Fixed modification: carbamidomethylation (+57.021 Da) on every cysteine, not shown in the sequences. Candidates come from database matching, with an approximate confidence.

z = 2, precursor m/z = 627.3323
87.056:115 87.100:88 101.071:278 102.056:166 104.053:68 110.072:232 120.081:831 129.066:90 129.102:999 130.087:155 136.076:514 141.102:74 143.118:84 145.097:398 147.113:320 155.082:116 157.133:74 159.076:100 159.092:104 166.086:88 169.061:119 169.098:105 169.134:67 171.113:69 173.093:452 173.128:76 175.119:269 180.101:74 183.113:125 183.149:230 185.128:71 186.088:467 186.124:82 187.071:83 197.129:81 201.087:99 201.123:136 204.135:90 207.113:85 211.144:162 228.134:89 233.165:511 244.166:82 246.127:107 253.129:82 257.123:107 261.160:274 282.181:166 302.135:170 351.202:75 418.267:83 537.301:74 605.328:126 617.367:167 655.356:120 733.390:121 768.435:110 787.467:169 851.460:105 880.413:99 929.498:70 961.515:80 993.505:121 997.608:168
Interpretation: LFLM(+15.99)QSLNSGK (0.99)
Molecular formula: C55H92N14O17S
Share of listed intensity explained: 38%
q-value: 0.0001
From protein: MPN domain-containing protein (PANT1444_LOCUS22135, A0A7S0NGY4)
Position in protein: 356-366
Protein's organism: Phaeocystis antarctica
Neutral mass: 1252.650 Da
Residues whose order the peaks leave open: L1-F2, S6-S9
Matched peaks: {"Imm-N": 87.056, "Imm-Q": 101.071, "Imm-M": 104.053, "Imm-F": 120.081, "y1-H2O+": 129.102, "y1-NH3+": 130.087, "y1+": 147.113, "y2-H2O+": 186.124, "y2+": 204.135, "a2+": 233.165, "b2+": 261.160, "y6+": 605.328, "y7+": 733.390, "y8+": 880.413, "y9+": 993.505}
Probable second peptide in the scan: GQAPLAVAQASLK, 2+, precursor 627.37. Ions: b2+ 186.088, b3+ 257.123, y4+ 418.267, y6+ 617.367, y8+ 787.467, y10+ 997.608

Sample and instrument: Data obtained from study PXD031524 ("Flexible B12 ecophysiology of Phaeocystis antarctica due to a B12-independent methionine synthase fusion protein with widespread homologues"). The sample was sourced from Phaeocystis antarctica. The protease here was trypsin. Acquired on Q Exactive.